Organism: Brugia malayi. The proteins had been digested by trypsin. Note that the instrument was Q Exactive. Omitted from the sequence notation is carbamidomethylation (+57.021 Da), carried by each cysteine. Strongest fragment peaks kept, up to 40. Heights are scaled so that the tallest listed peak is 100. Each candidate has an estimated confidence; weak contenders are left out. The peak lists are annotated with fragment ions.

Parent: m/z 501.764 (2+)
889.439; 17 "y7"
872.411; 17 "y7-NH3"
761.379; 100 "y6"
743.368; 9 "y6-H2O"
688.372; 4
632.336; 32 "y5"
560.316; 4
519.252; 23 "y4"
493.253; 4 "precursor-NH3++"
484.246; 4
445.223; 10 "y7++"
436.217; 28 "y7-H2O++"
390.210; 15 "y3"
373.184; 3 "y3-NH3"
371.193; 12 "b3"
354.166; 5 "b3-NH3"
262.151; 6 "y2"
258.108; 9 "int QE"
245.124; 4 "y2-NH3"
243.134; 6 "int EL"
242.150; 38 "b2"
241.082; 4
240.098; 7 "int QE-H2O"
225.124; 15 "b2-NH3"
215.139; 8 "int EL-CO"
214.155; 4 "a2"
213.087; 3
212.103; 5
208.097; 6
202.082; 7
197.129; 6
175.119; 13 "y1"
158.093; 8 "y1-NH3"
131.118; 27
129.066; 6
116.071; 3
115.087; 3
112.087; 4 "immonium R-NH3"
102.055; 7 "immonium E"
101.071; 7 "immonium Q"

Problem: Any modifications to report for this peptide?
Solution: None.

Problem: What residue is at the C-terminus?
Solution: Arginine (R).

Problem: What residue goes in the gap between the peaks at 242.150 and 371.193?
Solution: Gap of 129.043 observed, consistent with residue mass 129.043 for glutamate (E).

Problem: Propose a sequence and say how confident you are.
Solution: {"IQELEQSR": "99%"}

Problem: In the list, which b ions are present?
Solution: b2 and b3.

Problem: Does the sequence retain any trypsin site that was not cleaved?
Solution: No.

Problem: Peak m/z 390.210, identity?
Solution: Peak at m/z 390.210, assigned y3: the last 3 residues (QSR), charge 1+.